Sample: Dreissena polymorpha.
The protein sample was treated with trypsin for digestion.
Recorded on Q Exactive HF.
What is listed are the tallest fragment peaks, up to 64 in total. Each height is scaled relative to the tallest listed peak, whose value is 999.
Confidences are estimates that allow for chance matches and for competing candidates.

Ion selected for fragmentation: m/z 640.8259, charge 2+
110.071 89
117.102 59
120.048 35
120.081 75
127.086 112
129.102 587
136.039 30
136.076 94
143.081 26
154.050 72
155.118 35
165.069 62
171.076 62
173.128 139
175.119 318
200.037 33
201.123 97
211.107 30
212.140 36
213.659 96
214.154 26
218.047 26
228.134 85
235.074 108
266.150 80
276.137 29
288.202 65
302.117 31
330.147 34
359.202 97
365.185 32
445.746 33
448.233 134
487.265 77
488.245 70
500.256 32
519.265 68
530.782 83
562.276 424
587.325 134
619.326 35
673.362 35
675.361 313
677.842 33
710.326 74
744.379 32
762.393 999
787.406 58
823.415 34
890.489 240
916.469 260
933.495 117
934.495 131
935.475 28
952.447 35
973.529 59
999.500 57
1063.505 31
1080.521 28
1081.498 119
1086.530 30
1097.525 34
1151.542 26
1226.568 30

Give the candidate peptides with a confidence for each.
LSM(ox)K(carb)SINC(cam)IR
Conf.: 0.90
Also possible: none close

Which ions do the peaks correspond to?
y1: 175.119
y2: 288.202
y3: 448.233
y4: 562.276
y5: 675.361
y6: 762.393
y7: 933.495
y8: 1080.521
b2: 201.123
y6-H2O: 744.379
y7-NH3: 916.469
y8-NH3: 1063.505
b3-H2O: 330.147
a2: 173.128
IN internal: 228.134
SM(ox) internal: 235.074
y7+i: 934.495

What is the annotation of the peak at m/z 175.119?
m/z: 175.119 | Ion: y1 | Description: the last residue (R), charge 1+

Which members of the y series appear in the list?
y1, y2, y3, y4, y5, y6, y7 and y8.

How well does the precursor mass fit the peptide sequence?
Calc. m/z 640.8261, error -0.3 ppm.

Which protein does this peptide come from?
Galectin (DPMN_087444, A0A9D4KST6), residues 124 to 133; it is shared, with other genes numbering 2.